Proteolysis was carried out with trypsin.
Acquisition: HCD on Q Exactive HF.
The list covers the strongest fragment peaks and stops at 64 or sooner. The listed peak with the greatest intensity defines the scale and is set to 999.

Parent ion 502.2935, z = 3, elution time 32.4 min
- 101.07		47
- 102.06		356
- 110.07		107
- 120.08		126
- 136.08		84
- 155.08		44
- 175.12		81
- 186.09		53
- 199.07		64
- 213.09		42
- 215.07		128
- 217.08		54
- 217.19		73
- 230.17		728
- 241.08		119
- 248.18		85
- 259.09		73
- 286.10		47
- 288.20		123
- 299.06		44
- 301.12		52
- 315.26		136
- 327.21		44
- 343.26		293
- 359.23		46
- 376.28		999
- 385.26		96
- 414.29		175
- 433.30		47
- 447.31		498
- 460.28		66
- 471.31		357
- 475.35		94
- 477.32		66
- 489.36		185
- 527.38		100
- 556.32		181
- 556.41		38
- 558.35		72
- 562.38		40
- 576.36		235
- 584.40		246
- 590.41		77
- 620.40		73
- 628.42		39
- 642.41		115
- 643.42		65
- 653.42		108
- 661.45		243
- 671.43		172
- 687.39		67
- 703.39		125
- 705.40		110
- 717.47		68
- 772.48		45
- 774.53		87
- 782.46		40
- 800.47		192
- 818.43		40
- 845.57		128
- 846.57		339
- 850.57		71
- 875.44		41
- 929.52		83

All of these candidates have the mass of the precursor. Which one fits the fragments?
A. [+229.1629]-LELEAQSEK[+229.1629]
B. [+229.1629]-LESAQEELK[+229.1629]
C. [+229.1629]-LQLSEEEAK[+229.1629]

Option: C; peptide: [+229.1629]-LQLSEEEAK[+229.1629]. Looking at matched b and y ions, we get 2 for A, 3 for B and 10 for C.

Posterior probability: 0.99
Explained peaks: immonium Q at 101.07 | immonium E at 102.06 | internal SE-H2O at 199.07 | internal SE at 217.08 | whole tag at 230.17 | internal EE-H2O at 241.08 | internal EE at 259.09 | a1 at 315.26 | b1 at 343.26 | y1 at 376.28 | y2 at 447.31 | b2 at 471.31 | a3 at 556.41 | y3-H2O at 558.35 | y3 at 576.36 | b3 at 584.40 | b4-H2O at 653.42 | b4 at 671.43 | y4-H2O at 687.39 | y4 at 705.40 | a5 at 772.48 | b5-H2O at 782.46 | b5 at 800.47 | b6 at 929.52